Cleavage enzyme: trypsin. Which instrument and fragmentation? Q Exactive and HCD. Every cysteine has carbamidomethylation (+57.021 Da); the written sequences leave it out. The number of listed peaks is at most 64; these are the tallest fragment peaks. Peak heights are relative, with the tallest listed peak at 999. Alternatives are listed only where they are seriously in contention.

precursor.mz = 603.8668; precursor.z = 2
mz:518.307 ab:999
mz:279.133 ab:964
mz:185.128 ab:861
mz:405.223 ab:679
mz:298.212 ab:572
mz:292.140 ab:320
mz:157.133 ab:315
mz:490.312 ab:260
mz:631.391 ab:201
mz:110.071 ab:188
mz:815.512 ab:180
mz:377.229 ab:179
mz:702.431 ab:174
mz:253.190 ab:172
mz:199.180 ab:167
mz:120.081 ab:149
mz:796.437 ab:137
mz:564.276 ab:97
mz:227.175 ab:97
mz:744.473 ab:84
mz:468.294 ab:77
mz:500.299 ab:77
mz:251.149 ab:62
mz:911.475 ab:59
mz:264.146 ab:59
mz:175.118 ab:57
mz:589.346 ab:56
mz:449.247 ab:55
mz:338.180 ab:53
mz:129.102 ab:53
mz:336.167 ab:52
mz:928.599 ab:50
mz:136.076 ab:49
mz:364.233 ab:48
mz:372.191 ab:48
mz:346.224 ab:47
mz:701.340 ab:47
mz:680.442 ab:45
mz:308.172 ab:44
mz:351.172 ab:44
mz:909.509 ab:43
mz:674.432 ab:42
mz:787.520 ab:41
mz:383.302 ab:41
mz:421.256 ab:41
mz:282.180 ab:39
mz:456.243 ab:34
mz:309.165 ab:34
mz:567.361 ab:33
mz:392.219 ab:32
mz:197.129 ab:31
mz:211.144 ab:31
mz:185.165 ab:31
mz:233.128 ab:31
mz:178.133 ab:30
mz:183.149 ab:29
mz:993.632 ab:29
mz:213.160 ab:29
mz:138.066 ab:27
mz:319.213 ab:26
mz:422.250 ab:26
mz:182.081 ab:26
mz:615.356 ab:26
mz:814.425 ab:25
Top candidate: LALLPGHLLPY
Probability: 50%
Other possibilities: IALLPGHLLPY - 50%
Measured neutral mass: 1205.719 Da
What each peak is (best match): 182.081 is y1, 279.133 is y2, 392.219 is y3, 796.437 is y7, 909.509 is y8, 185.128 is b2, 298.212 is b3, 702.431 is b7, 815.512 is b8, 928.599 is b9, 157.133 is a2, 674.432 is a7, 787.520 is a8, 183.149 is internal LP-CO, 199.180 is internal LL-CO, 211.144 is internal LP, 227.175 is internal LL, 251.149 is internal HL, 292.140 is internal PGH, 308.172 is internal GHL, 364.233 is internal HLL, 405.223 is internal LPGH, 421.256 is internal GHLL, 518.307 is internal PGHLL, 615.356 is internal PGHLLP, 110.071 is immonium H, 136.076 is immonium Y